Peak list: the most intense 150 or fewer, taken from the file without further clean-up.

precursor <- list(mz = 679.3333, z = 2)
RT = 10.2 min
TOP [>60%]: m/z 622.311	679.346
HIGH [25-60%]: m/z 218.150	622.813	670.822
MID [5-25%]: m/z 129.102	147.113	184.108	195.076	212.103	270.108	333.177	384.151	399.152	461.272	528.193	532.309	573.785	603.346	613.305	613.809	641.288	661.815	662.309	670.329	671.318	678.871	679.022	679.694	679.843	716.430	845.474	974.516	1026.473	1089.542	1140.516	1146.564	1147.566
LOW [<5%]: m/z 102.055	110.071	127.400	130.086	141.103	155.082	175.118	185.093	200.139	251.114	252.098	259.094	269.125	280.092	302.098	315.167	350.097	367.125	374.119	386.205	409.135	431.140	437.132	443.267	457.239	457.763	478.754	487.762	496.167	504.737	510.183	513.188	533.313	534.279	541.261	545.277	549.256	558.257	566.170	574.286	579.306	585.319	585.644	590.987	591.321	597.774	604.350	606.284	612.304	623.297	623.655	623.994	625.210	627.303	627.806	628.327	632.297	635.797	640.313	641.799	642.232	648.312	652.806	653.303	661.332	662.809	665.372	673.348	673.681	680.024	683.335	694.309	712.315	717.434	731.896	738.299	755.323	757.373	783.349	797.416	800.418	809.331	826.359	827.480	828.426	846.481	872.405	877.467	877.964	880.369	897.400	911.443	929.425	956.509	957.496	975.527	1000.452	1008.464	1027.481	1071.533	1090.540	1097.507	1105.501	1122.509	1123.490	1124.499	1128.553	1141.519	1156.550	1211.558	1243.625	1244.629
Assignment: NPGDEELAAKDAK (99%)
Formula: C56H92N16O23; Theoretical neutral mass: 1356.6521 Da; Mass error: -0.1 ppm; Cleavages seen: 12 of 12; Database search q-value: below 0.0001; Protein: Tetratricopeptide TPR_2 repeat protein (Amuc_0544, B2UP12); Taxon: Akkermansia muciniphila
Labelled peaks:
622.311  y12^2+
622.813  y12^2+ isotope
670.822  prec-NH3^2+
218.150  y2
1146.564  y11
603.346  y6
670.329  prec-H2O^2+
845.474  y8
716.430  y7
129.102  y1-H2O
1089.542  y10
532.309  y5
613.305  y12-H2O^2+
974.516  y9
212.103  b2
333.177  y3
461.272  y4
184.108  a2
573.785  y11^2+
671.318  prec-NH3^2+ isotope
270.108  internal PGD
147.113  y1
1140.516  b11
1147.566  y11 isotope
399.152  internal PGDE
528.193  internal PGDEE
613.809  y12-H2O^2+ isotope
384.151  b4
195.076  b2-NH3
1090.540  y10 isotope
956.509  y9-H2O
1123.490  b11-NH3
200.139  y2-H2O
625.210  b6-NH3
367.125  b4-NH3
642.232  b6
755.323  b7
574.286  y11^2+ isotope
496.167  b5-NH3
252.098  b3-NH3
975.527  y9 isotope
130.086  y1-NH3
717.434  y7 isotope
846.481  y8 isotope
604.350  y6 isotope
1141.519  b11 isotope
487.762  y9^2+
826.359  b8
1243.625  y12
1128.553  y11-H2O
251.114  b3-H2O
897.400  b9
738.299  b7-NH3
269.125  b3
386.205  internal AAKD
1008.464  b10-NH3
315.167  y3-H2O
1211.558  b12
1071.533  y10-H2O
809.331  b8-NH3
545.277  y10^2+
102.055  E immonium
1244.629  y12 isotope
1122.509  b11-H2O
155.082  internal PG
880.369  b9-NH3
1124.499  b11-NH3 isotope
431.140  internal GDEE
478.754  y9-H2O^2+
374.119  internal DEE
533.313  y5 isotope
606.284  b12^2+
302.098  internal GDE
259.094  internal EE
957.496  y9-NH3
504.737  b10-NH3^2+

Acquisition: Taxonomy: Akkermansia muciniphila ATCC BAA-835. Sample details: strain: MucT (ATCC BAA-835); material: cells; medium: basal medium; treatment: vehicle control; time: 21 h. The peptides result from digestion with trypsin. Run on Orbitrap Exploris 480, fragmented with HCD.